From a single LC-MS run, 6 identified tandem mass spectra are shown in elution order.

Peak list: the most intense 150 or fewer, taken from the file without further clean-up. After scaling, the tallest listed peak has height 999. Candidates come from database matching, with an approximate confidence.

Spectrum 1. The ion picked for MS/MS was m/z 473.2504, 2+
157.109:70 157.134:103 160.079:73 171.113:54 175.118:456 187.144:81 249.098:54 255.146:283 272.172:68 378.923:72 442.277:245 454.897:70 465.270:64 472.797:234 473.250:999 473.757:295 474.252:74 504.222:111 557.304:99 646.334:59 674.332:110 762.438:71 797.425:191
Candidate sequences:
* MTRDVAPR	high
Peak annotations: 157.109 is y1-H2O, 171.113 is internal-VA, 175.118 is y1, 255.146 is y2-NH3, 272.172 is y2, 442.277 is y4, 473.250 is p 2+, 504.222 is b4, 557.304 is y5, 646.334 is a6, 674.332 is b6, 797.425 is y7-NH3

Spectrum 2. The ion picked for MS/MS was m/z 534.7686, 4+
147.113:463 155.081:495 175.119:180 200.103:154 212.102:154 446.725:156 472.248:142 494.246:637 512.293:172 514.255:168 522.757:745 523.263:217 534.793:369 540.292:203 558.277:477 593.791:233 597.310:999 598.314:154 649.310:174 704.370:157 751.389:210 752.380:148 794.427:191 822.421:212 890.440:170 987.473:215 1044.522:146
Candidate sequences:
* RGPGATGPGAQAAGPGEERSGGAK	fairly high
Peak annotations: 147.113 is y1, 155.081 is internal-GP, 200.103 is internal-AQ, 212.102 is internal-GPG, 494.246 is y10 2+, 512.293 is a6, 522.757 is y11 2+, 523.263 is y11 2+ 13C, 540.292 is b6, 558.277 is y12 2+, 593.791 is y13 2+, 597.310 is b7, 598.314 is b7 13C, 649.310 is y14-NH3 2+, 704.370 is y7, 751.389 is b9, 794.427 is a10, 822.421 is b10, 890.440 is y9, 987.473 is y10, 1044.522 is y11

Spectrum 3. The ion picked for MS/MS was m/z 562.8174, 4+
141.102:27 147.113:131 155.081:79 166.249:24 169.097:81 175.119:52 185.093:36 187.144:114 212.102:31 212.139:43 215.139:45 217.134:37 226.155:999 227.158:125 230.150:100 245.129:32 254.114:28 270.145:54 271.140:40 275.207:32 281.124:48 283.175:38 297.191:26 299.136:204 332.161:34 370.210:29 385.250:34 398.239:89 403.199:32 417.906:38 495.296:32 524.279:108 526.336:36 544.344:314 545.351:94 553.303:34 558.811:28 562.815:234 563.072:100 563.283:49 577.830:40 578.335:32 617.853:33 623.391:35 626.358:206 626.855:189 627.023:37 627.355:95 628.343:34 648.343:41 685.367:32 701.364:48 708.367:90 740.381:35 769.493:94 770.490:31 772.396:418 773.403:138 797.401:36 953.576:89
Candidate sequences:
* SGPKPFSAPKPGGSPSPKPATKK	fairly high
Peak annotations: 147.113 is y1, 212.102 is internal-PGG, 270.145 is internal-PAT, 275.207 is y2, 283.175 is internal-GPK, 297.191 is internal-APK, 299.136 is internal-PGGS, 332.161 is internal-PFS, 370.210 is b4, 385.250 is y7 2+, 398.239 is internal-KPAT, 403.199 is internal-PFSA, 417.906 is y13 3+, 495.296 is internal-PKPAT, 524.279 is internal-PKPGGS, 526.336 is y5-H2O, 544.344 is y5, 545.351 is y5 13C, 562.815 is p 4+, 577.830 is y12 2+, 578.335 is y12 2+ 13C, 617.853 is y13-NH3 2+, 623.391 is internal-PKPATK, 626.358 is y13 2+, 626.855 is y13 2+ 13C, 627.023 is y19 3+, 627.355 is y13 2+ 13C2, 628.343 is internal-PKPFSA, 648.343 is b14 2+, 701.364 is b7, 740.381 is b16 2+, 769.493 is y7, 770.490 is y7 13C, 772.396 is b8, 773.403 is b8 13C, 953.576 is y9

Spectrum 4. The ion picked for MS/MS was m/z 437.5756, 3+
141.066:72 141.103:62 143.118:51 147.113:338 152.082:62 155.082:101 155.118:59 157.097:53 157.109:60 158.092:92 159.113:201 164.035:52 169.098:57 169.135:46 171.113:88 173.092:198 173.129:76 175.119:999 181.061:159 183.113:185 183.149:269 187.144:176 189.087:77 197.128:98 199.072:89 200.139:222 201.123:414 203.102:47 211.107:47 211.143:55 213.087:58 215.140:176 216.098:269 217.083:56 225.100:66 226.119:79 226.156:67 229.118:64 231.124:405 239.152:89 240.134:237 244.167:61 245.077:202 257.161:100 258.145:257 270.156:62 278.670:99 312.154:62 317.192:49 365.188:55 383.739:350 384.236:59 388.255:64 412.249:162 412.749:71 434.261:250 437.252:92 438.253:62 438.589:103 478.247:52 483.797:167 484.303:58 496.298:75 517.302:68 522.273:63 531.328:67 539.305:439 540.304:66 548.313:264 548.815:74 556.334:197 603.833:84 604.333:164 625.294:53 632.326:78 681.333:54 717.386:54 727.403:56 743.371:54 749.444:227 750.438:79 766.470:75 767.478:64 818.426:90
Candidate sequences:
* SQEVTPLPQRR	high
Peak annotations: 157.109 is y1-H2O, 158.092 is y1-NH3, 175.119 is y1, 199.072 is b2-NH3, 216.098 is b2, 270.156 is y4-NH3 2+, 278.670 is y4 2+, 383.739 is y6 2+, 434.261 is y7 2+, 483.797 is y8 2+, 484.303 is y8 2+ 13C, 539.305 is y4-NH3, 540.304 is y4-NH3 13C, 548.313 is y9 2+, 548.815 is y9 2+ 13C, 556.334 is y4, 603.833 is y10-NH3 2+, 749.444 is y6-NH3, 766.470 is y6, 767.478 is y6 13C

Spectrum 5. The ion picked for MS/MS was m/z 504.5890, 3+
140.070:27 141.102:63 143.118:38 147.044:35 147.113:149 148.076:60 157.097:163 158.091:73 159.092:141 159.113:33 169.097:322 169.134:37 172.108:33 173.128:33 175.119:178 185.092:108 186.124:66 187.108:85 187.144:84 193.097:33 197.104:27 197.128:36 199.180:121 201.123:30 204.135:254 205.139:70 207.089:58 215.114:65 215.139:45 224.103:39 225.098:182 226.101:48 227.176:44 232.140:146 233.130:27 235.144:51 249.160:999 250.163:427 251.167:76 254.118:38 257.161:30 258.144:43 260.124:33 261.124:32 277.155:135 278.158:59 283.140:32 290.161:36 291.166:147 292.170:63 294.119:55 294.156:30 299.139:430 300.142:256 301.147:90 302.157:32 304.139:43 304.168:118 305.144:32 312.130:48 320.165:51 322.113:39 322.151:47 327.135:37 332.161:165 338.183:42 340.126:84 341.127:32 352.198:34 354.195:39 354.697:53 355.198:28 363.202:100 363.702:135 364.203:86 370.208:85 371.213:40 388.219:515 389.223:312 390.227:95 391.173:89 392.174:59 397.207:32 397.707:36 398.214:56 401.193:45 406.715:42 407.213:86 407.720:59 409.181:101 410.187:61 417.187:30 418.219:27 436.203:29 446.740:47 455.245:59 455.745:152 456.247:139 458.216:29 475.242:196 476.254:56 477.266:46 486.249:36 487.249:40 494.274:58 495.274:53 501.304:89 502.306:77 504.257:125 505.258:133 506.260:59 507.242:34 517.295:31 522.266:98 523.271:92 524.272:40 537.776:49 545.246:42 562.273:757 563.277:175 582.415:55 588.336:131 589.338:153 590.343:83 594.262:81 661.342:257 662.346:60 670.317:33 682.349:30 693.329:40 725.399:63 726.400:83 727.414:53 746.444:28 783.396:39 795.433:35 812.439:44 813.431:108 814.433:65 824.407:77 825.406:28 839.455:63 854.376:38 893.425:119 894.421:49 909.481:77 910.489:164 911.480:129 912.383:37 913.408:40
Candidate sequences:
* YIYYPSHSLPSGK	high
Peak annotations: 147.113 is y1, 186.124 is y2-H2O, 187.108 is y2-NH3, 204.135 is y2, 205.139 is y2 13C, 249.160 is a2, 250.163 is a2 13C, 251.167 is a2 13C2, 277.155 is b2, 278.158 is b2 13C, 291.166 is y3, 292.170 is y3 13C, 294.119 is internal-SHS-H2O, 304.139 is internal-PSH-H2O, 312.130 is internal-SHS, 322.151 is internal-PSH, 338.183 is internal-HSL, 354.195 is y7-H2O 2+, 355.198 is internal-LPSG, 363.202 is y7 2+, 370.208 is y4-H2O, 371.213 is y4-H2O 13C, 388.219 is y4, 397.707 is y8-H2O 2+, 406.715 is y8 2+, 409.181 is internal-PSHS, 410.187 is internal-PSHS 13C, 455.245 is y9 2+, 501.304 is y5, 522.266 is internal-PSHSL, 588.336 is y6, 725.399 is y7, 909.481 is y9

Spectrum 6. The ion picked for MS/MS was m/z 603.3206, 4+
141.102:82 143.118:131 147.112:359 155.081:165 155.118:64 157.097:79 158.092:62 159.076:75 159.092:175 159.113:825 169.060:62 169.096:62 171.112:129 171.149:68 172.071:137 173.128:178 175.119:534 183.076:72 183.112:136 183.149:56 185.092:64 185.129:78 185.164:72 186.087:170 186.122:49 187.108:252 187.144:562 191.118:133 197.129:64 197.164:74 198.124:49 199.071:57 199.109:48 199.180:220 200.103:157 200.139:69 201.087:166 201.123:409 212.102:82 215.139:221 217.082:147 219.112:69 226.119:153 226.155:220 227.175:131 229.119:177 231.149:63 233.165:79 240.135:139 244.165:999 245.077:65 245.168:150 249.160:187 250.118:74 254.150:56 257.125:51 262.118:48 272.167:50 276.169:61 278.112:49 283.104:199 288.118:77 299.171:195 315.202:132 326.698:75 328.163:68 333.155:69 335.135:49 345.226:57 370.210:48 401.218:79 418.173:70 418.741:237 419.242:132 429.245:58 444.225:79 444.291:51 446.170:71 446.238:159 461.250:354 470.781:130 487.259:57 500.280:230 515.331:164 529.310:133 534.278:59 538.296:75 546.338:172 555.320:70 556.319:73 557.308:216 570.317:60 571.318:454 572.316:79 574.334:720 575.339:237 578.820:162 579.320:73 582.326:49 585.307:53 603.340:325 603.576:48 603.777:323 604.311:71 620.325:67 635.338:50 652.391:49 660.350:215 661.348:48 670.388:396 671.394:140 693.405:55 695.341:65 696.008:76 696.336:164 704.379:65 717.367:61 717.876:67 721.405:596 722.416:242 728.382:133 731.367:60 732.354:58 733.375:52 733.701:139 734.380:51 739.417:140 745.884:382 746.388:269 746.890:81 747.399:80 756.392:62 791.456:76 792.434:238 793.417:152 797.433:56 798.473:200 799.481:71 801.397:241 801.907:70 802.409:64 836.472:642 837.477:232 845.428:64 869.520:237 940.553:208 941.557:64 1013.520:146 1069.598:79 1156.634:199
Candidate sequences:
* KFNALFAQGNYSEAAKVAANAPK	high
Peak annotations: 147.112 is y1, 226.155 is y2-H2O, 244.165 is y2, 245.168 is y2 13C, 257.125 is internal-AQG, 276.169 is b2, 288.118 is internal-SEA, 299.171 is internal-NAL, 315.202 is y3, 328.163 is internal-AANA, 333.155 is internal-FNA, 335.135 is internal-GNY, 429.245 is y4, 444.225 is b4-NH3, 446.238 is internal-FNAL, 461.250 is b4, 470.781 is y10 2+, 500.280 is y5, 546.338 is a5, 556.319 is b5-H2O, 557.308 is b5-NH3, 571.318 is y6, 572.316 is y6 13C, 574.334 is b5, 575.339 is b5 13C, 578.820 is y12 2+, 579.320 is y12 2+ 13C, 660.350 is y13 2+, 670.388 is y7, 671.394 is y7 13C, 693.405 is a6, 704.379 is b6-NH3, 717.367 is y14 2+, 721.405 is b6, 745.884 is y15 2+, 746.388 is y15 2+ 13C, 746.890 is y15 2+ 13C2, 792.434 is b7, 801.397 is y16-NH3 2+, 845.428 is y17 2+, 869.520 is y9, 940.553 is y10, 941.557 is y10 13C, 1069.598 is y11, 1156.634 is y12

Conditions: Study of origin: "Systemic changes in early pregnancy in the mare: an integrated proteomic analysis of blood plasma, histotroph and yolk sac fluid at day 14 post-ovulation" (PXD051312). The sample under study is from Equus caballus. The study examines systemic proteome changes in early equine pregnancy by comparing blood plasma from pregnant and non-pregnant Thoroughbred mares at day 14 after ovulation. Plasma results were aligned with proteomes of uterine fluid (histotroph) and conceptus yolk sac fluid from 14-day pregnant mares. Plasma lysed in Na2CO3 with inhibitors, sonicated, urea/thiourea denatured, reduced (DTT), alkylated (iodoacetamide), Lys-C/trypsin digested, lipids precipitated with formic acid, desalted; processed in batches of 12; LC-MS/MS on Orbitrap (Exactive Plus / Exploris 480). Digestion enzyme: trypsin. Fragmentation type: HCD.